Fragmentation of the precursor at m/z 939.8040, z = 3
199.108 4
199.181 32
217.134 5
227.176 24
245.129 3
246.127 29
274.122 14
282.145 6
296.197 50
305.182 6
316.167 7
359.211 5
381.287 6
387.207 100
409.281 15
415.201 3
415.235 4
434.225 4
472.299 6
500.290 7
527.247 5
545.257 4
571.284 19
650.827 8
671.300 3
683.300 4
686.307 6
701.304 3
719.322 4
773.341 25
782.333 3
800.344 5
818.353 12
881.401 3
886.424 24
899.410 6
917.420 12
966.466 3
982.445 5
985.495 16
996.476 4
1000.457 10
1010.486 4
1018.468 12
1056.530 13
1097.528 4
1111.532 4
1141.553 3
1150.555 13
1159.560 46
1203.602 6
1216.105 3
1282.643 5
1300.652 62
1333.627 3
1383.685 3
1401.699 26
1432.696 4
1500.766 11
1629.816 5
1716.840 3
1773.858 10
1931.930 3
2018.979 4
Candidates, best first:
1) LIC[+57.0215]IPTTSGTGSEVTPFAVISDHETGK [99%]
PTMs: carbamidomethylation on C3; Matched intensity: 74%; Cleavages seen: 20 of 26; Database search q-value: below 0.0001; Measured neutral mass: 2816.390 Da; Order not fixed by the main ion series: P5-T7, G9-T10, T25-K27
Annotated peaks: 305.182 (y3) | 434.225 (y4) | 571.284 (y5) | 686.307 (y6) | 773.341 (y7) | 886.424 (y8) | 985.495 (y9) | 1056.530 (y10) | 1203.602 (y11) | 1300.652 (y12) | 650.827 (y12(2+)) | 1401.699 (y13) | 1500.766 (y14) | 1629.816 (y15) | 1716.840 (y16) | 1773.858 (y17) | 1931.930 (y19) | 966.466 (y19(2+)) | 2018.979 (y20) | 1159.560 (y23(2+)) | 1216.105 (y24(2+)) | 227.176 (b2) | 387.207 (b3) | 500.290 (b4) | 1282.643 (y12-18) | 1383.685 (y13-18) | 1150.555 (y23-18(2+)) | 199.181 (a2) | 359.211 (a3) | 199.108 (internal PT) | 217.134 (internal PF-28) | 245.129 (internal PF) | 246.127 (internal IC[+57.0215]-28) | 274.122 (internal IC[+57.0215]) | 316.167 (internal PFA) | 415.235 (internal PFAV) | 545.257 (internal PTTSGT)

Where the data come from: The biological source of the sample is Entamoeba histolytica HM-1:IMSS. Recorded for this sample: strain: HM-1:IMSS; material: trophozoites; genotype: HA-EhRacM overexpression; treatment: DSP crosslinking; medium: BIS medium; extract: anti-HA co-immunoprecipitation eluate. Digestion of the proteins employed trypsin. MS/MS acquired on Orbitrap Fusion Lumos.